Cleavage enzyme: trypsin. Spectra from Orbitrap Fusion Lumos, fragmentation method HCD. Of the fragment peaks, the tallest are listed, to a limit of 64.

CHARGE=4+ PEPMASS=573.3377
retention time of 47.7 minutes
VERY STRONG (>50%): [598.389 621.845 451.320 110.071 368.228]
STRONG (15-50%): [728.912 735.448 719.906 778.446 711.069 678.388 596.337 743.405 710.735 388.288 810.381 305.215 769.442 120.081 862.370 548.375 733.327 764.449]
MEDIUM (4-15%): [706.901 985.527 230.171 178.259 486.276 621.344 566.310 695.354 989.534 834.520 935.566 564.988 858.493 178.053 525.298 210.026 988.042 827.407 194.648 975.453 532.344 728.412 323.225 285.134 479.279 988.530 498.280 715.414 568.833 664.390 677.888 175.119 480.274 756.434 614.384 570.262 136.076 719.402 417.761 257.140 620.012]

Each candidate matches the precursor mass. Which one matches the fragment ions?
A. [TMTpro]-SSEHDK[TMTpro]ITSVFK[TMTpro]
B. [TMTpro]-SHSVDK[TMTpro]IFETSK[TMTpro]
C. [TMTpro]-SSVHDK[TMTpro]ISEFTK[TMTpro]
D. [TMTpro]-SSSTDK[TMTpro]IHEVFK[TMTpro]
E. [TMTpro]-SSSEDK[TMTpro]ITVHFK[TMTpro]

E = [TMTpro]-SSSEDK[TMTpro]ITVHFK[TMTpro].

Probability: 99%
Peaks accounted for: 110.07 imm(H) | 120.08 imm(F) | 257.14 int HF-CO | 285.13 int HF | 305.22 whole tag | 368.23 y3++ | 417.76 y4++ | 451.32 y1 | 479.28 b2 | 564.99 b10+++ | 566.31 b3 | 568.83 prec-H2O++++ | 598.39 y2 | 621.85 b6++ | 678.39 b7++ | 695.35 b4 | 719.91 b8-H2O++ | 728.91 b8++ | 735.45 y3 | 769.44 b9-H2O++ | 778.45 b9++ | 810.38 b5 | 834.52 y4 | 935.57 y5